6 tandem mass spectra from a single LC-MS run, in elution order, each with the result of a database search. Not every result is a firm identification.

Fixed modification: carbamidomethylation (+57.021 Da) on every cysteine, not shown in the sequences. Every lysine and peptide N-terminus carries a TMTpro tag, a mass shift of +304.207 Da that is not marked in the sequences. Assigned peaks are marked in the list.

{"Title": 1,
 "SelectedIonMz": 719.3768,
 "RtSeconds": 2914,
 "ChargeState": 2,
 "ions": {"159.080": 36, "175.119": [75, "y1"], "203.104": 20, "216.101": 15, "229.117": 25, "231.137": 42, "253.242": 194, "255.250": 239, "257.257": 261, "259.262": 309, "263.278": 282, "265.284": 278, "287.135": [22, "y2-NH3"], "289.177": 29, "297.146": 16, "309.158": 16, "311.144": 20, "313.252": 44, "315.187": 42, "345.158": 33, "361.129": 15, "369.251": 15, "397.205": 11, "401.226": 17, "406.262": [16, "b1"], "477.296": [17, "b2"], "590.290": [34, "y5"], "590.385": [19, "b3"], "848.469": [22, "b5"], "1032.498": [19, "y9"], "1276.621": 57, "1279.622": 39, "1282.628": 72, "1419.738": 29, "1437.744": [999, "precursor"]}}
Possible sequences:
1. TAIEESQAER (fairly high)
Modifications: only the fixed ones; Bond coverage: 5 of 9

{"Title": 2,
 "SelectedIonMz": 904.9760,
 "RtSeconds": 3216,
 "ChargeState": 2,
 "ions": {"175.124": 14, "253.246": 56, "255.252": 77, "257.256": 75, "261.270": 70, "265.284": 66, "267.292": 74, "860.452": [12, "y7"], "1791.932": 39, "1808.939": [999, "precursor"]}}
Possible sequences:
1. SQTGVGDQTIQNTR (low)

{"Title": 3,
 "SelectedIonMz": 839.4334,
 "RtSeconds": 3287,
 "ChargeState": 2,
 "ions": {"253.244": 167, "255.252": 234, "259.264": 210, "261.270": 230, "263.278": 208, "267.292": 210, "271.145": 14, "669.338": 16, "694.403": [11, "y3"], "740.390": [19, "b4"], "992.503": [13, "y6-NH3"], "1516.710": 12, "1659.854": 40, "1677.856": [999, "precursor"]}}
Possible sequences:
1. SYNAEDNEK (fairly high)
Modifications: only the fixed ones; Bond coverage: 2 of 8

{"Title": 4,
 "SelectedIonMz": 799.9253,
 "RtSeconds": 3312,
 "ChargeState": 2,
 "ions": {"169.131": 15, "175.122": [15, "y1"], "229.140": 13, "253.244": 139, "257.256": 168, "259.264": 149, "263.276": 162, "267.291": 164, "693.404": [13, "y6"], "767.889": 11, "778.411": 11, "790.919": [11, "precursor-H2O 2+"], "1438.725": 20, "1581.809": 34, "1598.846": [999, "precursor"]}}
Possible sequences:
1. NQEETPVPQPR (low)

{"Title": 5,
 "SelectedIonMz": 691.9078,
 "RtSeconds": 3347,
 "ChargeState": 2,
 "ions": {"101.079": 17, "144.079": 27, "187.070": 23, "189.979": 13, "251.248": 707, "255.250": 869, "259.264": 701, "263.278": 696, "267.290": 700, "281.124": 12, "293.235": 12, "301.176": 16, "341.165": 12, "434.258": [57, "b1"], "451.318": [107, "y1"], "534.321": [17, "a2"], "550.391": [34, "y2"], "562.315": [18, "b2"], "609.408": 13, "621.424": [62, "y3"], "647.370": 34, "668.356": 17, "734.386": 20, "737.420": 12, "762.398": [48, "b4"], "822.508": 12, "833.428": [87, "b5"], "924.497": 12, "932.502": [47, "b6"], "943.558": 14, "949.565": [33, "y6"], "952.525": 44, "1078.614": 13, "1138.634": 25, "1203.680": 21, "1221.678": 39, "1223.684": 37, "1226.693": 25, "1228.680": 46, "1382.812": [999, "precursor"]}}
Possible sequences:
1. EQEAAVK (fairly high)
Modifications: only the fixed ones; Bond coverage: 5 of 6

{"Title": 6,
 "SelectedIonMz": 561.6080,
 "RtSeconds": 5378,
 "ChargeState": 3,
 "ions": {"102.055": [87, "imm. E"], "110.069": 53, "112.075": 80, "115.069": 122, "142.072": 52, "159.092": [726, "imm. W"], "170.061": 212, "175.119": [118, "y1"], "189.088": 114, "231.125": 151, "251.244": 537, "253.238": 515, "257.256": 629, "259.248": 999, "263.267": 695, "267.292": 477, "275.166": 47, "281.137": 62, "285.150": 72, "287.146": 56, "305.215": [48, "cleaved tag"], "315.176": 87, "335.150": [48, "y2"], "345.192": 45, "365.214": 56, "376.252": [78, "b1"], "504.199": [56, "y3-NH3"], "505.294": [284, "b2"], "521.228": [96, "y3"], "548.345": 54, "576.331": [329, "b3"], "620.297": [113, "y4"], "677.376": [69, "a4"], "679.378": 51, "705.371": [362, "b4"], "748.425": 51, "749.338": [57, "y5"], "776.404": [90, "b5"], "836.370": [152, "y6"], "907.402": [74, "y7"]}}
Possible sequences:
1. AEAEAASEVWCR (high)
Modifications: only the fixed ones; Bond coverage: 11 of 11

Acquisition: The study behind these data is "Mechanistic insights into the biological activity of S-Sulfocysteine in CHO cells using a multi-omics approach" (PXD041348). The sample comes from Cricetulus griseus. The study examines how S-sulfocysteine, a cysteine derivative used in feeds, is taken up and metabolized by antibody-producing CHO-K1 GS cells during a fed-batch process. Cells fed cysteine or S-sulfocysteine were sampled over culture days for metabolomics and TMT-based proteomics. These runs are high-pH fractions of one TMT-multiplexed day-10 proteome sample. Cell pellets lysed in RIPA, reduced/alkylated, on-bead trypsin digestion (KingFisher), TMTpro 16plex labeling, mixed, high-pH reversed-phase fractionation; nanoLC on Aurora C18 column with timsTOF Pro in DDA-PASEF positive mode. Sample conditions: run type: fraction series; strain: CHO-K1 GS; material: cells; extract: tryptic peptides, high pH reversed-phase fraction; fraction: fraction 1. The proteins were cleaved with trypsin. Note that the instrument was timsTOF Pro.